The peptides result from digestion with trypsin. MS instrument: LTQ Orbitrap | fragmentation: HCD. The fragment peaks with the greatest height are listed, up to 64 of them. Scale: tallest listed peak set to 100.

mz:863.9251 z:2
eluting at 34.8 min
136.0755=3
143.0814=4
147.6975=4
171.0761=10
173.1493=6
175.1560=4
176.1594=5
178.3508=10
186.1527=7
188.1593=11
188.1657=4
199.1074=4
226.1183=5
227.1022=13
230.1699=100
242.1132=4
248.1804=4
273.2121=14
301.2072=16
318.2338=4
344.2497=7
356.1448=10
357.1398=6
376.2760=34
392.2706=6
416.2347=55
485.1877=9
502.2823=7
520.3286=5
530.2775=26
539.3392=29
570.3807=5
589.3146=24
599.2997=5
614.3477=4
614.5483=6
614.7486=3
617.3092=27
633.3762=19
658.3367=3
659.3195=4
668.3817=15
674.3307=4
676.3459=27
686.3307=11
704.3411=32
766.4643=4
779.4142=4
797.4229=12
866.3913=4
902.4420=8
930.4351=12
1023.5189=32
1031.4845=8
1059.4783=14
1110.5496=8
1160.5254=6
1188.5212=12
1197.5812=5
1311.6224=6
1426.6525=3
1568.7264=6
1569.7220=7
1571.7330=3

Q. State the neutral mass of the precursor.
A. It is 1725.836 Da, since (m/z − 1.00728) × 2 gives that value.

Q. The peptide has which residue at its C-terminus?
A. The residue is lysine (K).

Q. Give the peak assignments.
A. 376.2760 [y1] | 539.3392 [y2] | 668.3817 [y3] | 797.4229 [y4] | 1023.5189 [y6] | 1110.5496 [y7] | 1197.5812 [y8] | 599.2997 [y8++] | 1311.6224 [y9] | 1426.6525 [y10] | 301.2072 [b1] | 416.2347 [b2] | 530.2775 [b3] | 617.3092 [b4] | 704.3411 [b5] | 930.4351 [b7] | 1059.4783 [b8] | 1188.5212 [b9] | 779.4142 [y4-H2O] | 686.3307 [b5-H2O] | 273.2121 [a1] | 502.2823 [a3] | 589.3146 [a4] | 676.3459 [a5] | 902.4420 [a7] | 1031.4845 [a8] | 1160.5254 [a9] | 199.1074 [internal-PE-CO] | 227.1022 [internal-PE] | 356.1448 [internal-PEE] | 485.1877 [internal-PEEE] | 136.0755 [imm. Y] | 230.1699 [intact tag]

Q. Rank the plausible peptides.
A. (+229.16)-ADNSSPEEEYK(+229.16) (very strong)

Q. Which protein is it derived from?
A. Nck-associated protein 1-like (Nckap1l, Q8K1X4, Mus musculus), residues 985 to 995.

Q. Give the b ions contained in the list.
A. b1, b2, b3, b4, b5, b7, b8 and b9.